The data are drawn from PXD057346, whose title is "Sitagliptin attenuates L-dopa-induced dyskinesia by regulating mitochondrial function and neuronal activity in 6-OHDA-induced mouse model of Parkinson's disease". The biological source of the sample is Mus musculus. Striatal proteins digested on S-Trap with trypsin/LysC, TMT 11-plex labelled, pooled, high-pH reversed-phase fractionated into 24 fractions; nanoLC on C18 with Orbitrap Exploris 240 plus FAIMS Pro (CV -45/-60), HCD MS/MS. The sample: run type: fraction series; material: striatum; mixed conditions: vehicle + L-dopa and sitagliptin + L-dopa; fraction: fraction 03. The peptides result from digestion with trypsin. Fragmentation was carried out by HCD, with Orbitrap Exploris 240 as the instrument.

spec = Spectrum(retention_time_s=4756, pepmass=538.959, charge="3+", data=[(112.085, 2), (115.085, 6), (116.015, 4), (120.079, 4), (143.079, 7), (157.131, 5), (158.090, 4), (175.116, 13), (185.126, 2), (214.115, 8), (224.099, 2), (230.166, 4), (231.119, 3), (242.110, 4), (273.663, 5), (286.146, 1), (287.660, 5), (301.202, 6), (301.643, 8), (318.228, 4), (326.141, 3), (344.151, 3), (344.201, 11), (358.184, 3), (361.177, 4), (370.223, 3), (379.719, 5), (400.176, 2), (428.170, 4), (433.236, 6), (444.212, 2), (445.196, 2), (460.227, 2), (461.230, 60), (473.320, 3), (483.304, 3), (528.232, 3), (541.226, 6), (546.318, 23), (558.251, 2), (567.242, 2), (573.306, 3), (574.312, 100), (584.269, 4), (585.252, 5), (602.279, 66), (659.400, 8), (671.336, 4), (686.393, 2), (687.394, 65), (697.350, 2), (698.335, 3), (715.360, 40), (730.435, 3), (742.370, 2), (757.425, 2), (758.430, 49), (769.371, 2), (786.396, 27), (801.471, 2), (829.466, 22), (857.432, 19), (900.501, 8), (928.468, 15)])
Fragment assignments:
m/z 112.085: Imm-R-NH3
m/z 115.085: internal AA-CO
m/z 143.079: internal AA
m/z 157.131: internal LA-CO
m/z 158.090: y1-NH3
m/z 175.116: y1
m/z 185.126: internal LA
m/z 214.115: internal AAA
m/z 224.099: internal GT[-18.0106]T-H2O
m/z 230.166: whole tag
m/z 242.110: internal GT[-18.0106]T
m/z 286.146: y2-H2O
m/z 301.202: b1
m/z 301.643: y6²⁺
m/z 344.151: y3-NH3
m/z 358.184: y7²⁺
m/z 361.177: y3
m/z 433.236: a2
m/z 444.212: y4-H2O
m/z 445.196: y4-NH3
m/z 461.230: b2
m/z 528.232: y5-NH3
m/z 546.318: a3
m/z 574.312: b3
m/z 584.269: y6-H2O
m/z 585.252: y6-NH3
m/z 602.279: y6
m/z 659.400: a4
m/z 687.394: b4
m/z 697.350: y7-H2O
m/z 698.335: y7-NH3
m/z 715.360: y7
m/z 730.435: a5
m/z 758.430: b5
m/z 769.371: y8-NH3
m/z 786.396: y8
m/z 801.471: a6
m/z 829.466: b6
m/z 857.432: y9
m/z 900.501: b7
m/z 928.468: y10
Best hit: [+229.1629]-AC[+57.0215]LLAAALGT[-18.0106]TGER
Confidence: 65%
Not ruled out: [+229.1629]-AC[+57.0215]LLAAALGTT[-18.0106]GER, 25%
Same sequence; the site is what is uncertain.
Organism: Mus musculus
Precursor neutral mass: 1613.855 Da